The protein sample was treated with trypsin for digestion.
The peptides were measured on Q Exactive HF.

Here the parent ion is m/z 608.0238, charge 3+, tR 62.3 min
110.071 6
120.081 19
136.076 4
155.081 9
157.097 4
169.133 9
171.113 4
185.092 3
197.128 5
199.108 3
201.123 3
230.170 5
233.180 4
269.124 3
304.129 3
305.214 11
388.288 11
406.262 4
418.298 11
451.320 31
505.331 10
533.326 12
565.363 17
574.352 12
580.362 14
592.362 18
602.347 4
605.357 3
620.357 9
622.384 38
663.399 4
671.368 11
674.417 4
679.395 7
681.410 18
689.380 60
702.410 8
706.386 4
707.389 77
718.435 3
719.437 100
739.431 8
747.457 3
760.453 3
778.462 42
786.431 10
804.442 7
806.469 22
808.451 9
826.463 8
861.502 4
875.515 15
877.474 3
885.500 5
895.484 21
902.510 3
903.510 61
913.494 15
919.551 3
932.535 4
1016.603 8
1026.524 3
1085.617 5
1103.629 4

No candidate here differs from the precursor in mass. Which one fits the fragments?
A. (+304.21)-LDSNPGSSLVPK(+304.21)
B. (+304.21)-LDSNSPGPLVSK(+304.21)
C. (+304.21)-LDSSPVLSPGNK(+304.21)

Answer: C
The number of matched b and y ions is 4 for A, 4 for B and 14 for C.

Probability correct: 0.99
Labelled peaks: 155.081 [int. PG]; 157.097 [int. SP-28]; 169.133 [int. PV-28]; 185.092 [int. SP]; 197.128 [int. PV]; 201.123 [int. LS]; 269.124 [int. PGN]; 305.214 [whole tag]; 418.298 [b1]; 451.320 [y1]; 505.331 [a2]; 533.326 [b2]; 565.363 [y2]; 592.362 [a3]; 602.347 [prec-17(3+)]; 605.357 [y3-17]; 620.357 [b3]; 622.384 [y3]; 679.395 [a4]; 689.380 [b4-18]; 702.410 [y4-17]; 707.389 [b4]; 719.437 [y4]; 786.431 [b5-18]; 804.442 [b5]; 806.469 [y5]; 875.515 [a6]; 885.500 [b6-18]; 903.510 [b6]; 919.551 [y6]; 1016.603 [b7]; 1085.617 [b8-18]; 1103.629 [b8]